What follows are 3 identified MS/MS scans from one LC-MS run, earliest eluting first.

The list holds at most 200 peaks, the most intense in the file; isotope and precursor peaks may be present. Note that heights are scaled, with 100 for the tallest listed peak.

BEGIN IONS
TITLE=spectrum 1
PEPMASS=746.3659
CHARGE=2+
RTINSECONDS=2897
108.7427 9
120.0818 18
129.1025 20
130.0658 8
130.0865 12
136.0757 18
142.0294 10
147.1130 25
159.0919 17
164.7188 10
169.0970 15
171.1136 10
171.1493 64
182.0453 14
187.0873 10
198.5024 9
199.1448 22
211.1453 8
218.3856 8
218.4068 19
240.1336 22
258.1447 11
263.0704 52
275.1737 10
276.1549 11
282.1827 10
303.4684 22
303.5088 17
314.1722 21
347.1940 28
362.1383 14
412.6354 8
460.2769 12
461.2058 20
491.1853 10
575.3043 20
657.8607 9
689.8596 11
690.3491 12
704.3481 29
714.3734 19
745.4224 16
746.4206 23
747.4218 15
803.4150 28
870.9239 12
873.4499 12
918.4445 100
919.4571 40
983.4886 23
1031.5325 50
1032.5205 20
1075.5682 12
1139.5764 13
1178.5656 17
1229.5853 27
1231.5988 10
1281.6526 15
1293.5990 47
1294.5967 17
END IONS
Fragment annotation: y1 = 147.11; y2 = 276.15; y3 = 347.19; y4 = 460.28; y5 = 575.30; y6 = 704.35; y7 = 803.42; y8 = 918.44; y9 = 1031.53; y10 = 1178.57; y11 = 1293.60; b2 = 199.14; b3 = 314.17; b4 = 461.21; y1-H2O = 129.10; y1-NH3 = 130.09; y2-H2O = 258.14; y11-CH4SO = 1229.59; a2 = 171.15; precursor-CH4SO^2 = 714.37; int(DM(+15.99)) = 263.07; int(VDM(+15.99)) = 362.14; int(DM(+15.99)ID) = 491.19; y11 isotope = 1294.60
Ranking: {"VVDM(+15.99)IDVEDIAEK": "99%"}
Cleavages seen: 11 of 12; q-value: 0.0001; Residues the ladder does not order: none
Likely also present: LPAAGVGDM(+15.99)FVATVK, charge 2, m/z 746.40; its peaks: b2 = 211.15; b3 = 282.18; y9 = 983.49; y11 = 1139.58; y13 = 1281.65

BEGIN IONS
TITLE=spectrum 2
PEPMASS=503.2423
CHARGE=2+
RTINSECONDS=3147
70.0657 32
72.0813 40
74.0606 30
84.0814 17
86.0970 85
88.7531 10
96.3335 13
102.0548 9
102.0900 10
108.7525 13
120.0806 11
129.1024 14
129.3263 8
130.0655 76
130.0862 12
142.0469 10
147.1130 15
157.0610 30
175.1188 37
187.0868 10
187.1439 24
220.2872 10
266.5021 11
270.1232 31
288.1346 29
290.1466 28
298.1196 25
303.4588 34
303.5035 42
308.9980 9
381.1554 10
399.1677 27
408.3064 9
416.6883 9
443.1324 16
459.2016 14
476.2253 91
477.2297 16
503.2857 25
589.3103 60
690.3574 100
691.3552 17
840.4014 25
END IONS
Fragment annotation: y1 = 175.12; y2 = 290.15; y3 = 476.23; y4 = 589.31; y5 = 690.36; y3-NH3 = 459.20; b2-H2O = 298.12; b3-H2O = 399.17; a1 = 102.05; a2 = 288.13; Imm-T = 74.06; Imm-L/I = 86.10; y3 isotope = 477.23; y5 isotope = 691.36
Ranking: {"EWTLWDR": "99%"}
Cleavages seen: 5 of 6; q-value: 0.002; Residues the ladder does not order: E1-W2

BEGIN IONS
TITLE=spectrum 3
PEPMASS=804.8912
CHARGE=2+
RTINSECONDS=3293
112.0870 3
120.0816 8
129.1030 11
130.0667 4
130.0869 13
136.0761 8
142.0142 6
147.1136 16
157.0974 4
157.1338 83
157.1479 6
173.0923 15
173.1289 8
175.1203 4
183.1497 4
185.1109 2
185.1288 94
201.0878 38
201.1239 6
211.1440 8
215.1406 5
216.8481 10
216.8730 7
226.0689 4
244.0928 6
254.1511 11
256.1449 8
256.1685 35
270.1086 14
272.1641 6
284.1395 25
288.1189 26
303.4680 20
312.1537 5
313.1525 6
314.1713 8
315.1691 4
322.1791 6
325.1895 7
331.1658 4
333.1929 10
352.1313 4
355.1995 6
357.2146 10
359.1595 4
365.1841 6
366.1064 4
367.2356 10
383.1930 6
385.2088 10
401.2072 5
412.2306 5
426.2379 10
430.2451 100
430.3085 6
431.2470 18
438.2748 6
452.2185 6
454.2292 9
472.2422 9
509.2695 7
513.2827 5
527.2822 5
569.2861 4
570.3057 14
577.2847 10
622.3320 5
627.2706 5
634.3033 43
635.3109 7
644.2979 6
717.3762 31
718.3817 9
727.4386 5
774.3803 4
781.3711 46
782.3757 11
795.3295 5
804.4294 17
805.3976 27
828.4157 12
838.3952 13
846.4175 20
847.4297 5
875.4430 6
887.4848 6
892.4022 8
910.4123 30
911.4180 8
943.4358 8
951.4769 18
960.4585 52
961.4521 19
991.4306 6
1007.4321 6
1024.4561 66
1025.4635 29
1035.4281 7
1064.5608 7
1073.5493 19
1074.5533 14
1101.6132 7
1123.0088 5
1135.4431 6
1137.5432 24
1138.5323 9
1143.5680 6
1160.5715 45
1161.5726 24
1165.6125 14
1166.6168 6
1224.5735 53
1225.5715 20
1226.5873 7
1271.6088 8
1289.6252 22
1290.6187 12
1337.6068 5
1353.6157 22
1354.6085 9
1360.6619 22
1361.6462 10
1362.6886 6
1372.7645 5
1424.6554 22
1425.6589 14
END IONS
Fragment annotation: y1 = 147.11; y2 = 333.19; y3 = 430.25; y4 = 577.28; y5 = 634.30; y6 = 781.37; y7 = 910.41; y8 = 1024.46; y9 = 1137.54; y10 = 1224.57; y11 = 1353.62; y12 = 1424.66; b2 = 185.13; b3 = 256.17; b4 = 385.21; b5 = 472.24; b8 = 828.42; y1-H2O = 129.10; y1-NH3 = 130.09; y4-CH4SO = 513.28; y5-CH4SO = 570.31; y6-CH4SO = 717.38; y7-CH4SO = 846.42; y7-H2O = 892.40; y8-CH4SO = 960.46; y8-NH3 = 1007.43; y9-CH4SO = 1073.55; y10-CH4SO = 1160.57; y11-CH4SO = 1289.63; y12-CH4SO = 1360.66; b5-H2O = 454.23; a2 = 157.13; a4 = 357.21; int(AE-CO) = 173.09; int(SL-CO) = 173.13; int(AE) = 201.09; int(SL) = 201.12; int(NE) = 244.09; int(PW-CO) = 256.14; int(AES-H2O) = 270.11; int(PW) = 284.14; int(AES) = 288.12; int(LAE) = 314.17; int(SLN) = 315.17; int(FGM(+15.99)) = 352.13; int(LAES) = 401.21; Imm-F = 120.08; y3 isotope = 431.25; y5 isotope = 635.31; y6-CH4SO isotope = 718.38; y6 isotope = 782.38; y7 isotope = 911.42; y8 isotope = 1025.46; y9-CH4SO isotope = 1074.55; y10-CH4SO isotope = 1161.57; y10 isotope = 1225.57; y11-CH4SO isotope = 1290.62; y11 isotope = 1354.61; y12 isotope = 1425.66
Ranking: {"ALAESLNEFGM(+15.99)PWK": "99%"}
Cleavages seen: 12 of 13; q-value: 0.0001; Residues the ladder does not order: A1-L2

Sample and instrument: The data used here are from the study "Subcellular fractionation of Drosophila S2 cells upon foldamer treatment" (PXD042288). Origin (species): Drosophila melanogaster. Sample details: material: cultured cells; medium: Schneider's Drosophila medium; time: 48 h. Digestion protease: trypsin. Instrument and fragmentation method: Q Exactive HF, HCD.